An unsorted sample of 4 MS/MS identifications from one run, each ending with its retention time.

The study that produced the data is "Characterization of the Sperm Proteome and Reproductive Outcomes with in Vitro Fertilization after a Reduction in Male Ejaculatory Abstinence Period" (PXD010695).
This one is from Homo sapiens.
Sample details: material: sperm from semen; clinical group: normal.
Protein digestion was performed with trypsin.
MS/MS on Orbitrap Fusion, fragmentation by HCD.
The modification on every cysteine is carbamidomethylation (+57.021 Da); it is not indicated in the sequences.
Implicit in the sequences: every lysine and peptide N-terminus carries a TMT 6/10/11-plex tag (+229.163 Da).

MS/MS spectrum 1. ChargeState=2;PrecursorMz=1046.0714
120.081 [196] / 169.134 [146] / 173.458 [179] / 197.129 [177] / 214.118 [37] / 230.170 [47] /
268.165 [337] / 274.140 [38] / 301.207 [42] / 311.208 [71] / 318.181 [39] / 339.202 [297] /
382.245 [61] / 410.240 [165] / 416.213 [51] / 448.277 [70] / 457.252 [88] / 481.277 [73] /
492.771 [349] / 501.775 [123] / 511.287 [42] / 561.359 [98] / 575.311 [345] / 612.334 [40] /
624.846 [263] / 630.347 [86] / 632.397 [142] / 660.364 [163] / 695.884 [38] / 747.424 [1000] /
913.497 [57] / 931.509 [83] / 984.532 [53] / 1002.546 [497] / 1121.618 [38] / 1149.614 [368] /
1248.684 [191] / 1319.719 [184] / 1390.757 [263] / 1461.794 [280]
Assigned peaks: [(747.42, "b5"), (1002.55, "b8"), (1149.61, "b9"), (268.17, "internal APV"), (339.20, "internal AAPV"), (1461.79, "b13"), (1390.76, "b12"), (120.08, "F immonium"), (1248.68, "b10"), (1319.72, "b11"), (197.13, "internal PV"), (410.24, "internal PVAAA"), (169.13, "internal PV-CO"), (632.40, "b4"), (561.36, "b3"), (630.35, "y7"), (931.51, "b7"), (448.28, "b2"), (913.50, "b7-H2O"), (984.53, "b8-H2O"), (416.21, "y5-H2O"), (230.17, "intact tag"), (301.21, "b1"), (511.29, "internal PVAAAT"), (612.33, "y7-H2O"), (318.18, "internal AFV"), (274.14, "y3-H2O"), (1121.62, "a9"), (214.12, "internal AAA")]
Plausible peptides:
1) AFLADPSAFVAAAPVAAATT (99%)
RT: 35.4 min

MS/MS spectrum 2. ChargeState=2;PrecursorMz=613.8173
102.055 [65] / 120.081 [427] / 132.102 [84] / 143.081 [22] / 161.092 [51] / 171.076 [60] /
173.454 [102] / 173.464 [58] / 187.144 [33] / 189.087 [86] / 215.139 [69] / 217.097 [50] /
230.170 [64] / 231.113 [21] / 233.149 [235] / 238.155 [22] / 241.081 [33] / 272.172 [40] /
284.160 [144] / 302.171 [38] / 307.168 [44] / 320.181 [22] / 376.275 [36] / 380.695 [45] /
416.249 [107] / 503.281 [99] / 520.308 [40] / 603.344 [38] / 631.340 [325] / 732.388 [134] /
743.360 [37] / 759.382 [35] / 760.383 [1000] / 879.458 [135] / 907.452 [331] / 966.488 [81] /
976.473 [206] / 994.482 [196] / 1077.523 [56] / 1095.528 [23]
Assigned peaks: [(760.38, "b4"), (120.08, "F immonium"), (907.45, "b5"), (631.34, "b3"), (233.15, "y2"), (976.47, "b6-H2O"), (994.48, "b6"), (879.46, "a5"), (732.39, "a4"), (416.25, "b1"), (503.28, "b2"), (189.09, "internal ST"), (132.10, "y1"), (966.49, "a6"), (215.14, "y2-H2O"), (102.06, "E immonium"), (230.17, "intact tag"), (171.08, "internal ST-H2O"), (1077.52, "b7-H2O"), (161.09, "internal ST-CO"), (302.17, "y3-H2O"), (603.34, "a3"), (743.36, "b4-NH3"), (1095.53, "b7"), (320.18, "y3")]
Plausible peptides:
1) WSQEFSTL (99%)
RT: 33.1 min

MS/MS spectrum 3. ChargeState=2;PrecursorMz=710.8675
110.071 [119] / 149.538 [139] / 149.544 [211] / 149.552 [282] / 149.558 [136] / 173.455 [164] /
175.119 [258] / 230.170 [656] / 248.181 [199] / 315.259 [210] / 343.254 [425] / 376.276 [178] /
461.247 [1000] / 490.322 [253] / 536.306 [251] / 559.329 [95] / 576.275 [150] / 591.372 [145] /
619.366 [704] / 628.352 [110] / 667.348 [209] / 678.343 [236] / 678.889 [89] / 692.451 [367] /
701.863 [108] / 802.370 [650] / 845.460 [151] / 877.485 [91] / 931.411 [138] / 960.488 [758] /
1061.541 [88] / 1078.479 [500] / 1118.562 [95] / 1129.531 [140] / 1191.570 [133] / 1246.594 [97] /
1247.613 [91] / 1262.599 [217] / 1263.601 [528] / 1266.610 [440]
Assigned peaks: [(461.25, "y4"), (960.49, "b6"), (619.37, "b3"), (230.17, "intact tag"), (802.37, "y7"), (1078.48, "y9"), (343.25, "b1"), (175.12, "y1"), (490.32, "b2"), (315.26, "a1"), (845.46, "b5"), (576.28, "y5"), (591.37, "a3"), (931.41, "y8"), (701.86, "prec-H2O++"), (1118.56, "b8"), (1061.54, "b7")]
Plausible peptides:
1) LFEPEDTGQR (99%)
RT: 22.6 min

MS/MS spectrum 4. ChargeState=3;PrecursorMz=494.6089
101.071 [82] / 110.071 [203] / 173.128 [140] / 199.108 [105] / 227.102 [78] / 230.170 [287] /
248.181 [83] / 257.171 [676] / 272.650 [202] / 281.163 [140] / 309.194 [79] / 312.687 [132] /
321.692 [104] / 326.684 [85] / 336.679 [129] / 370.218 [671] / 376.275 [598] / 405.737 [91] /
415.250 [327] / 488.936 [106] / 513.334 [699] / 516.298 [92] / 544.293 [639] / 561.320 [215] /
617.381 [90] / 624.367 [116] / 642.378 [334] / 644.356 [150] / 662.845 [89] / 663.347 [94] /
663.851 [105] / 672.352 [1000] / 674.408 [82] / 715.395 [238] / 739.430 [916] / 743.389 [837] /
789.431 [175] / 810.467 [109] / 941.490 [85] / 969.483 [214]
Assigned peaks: [(672.35, "b4"), (739.43, "y4"), (743.39, "b5"), (513.33, "y2"), (257.17, "y2++"), (370.22, "y4++"), (544.29, "b3"), (376.28, "y1"), (642.38, "y3"), (415.25, "b2"), (230.17, "intact tag"), (715.40, "a5"), (969.48, "b7"), (110.07, "H immonium"), (644.36, "a4"), (312.69, "y3-H2O++"), (624.37, "y3-H2O"), (810.47, "y5"), (488.94, "prec-NH3+++"), (199.11, "internal PE-CO"), (321.69, "y3++"), (516.30, "a3"), (405.74, "y5++"), (941.49, "a7"), (101.07, "Q immonium"), (227.10, "internal PE")]
Plausible peptides:
1) GQEQAPEHK (99%)
RT: 9.6 min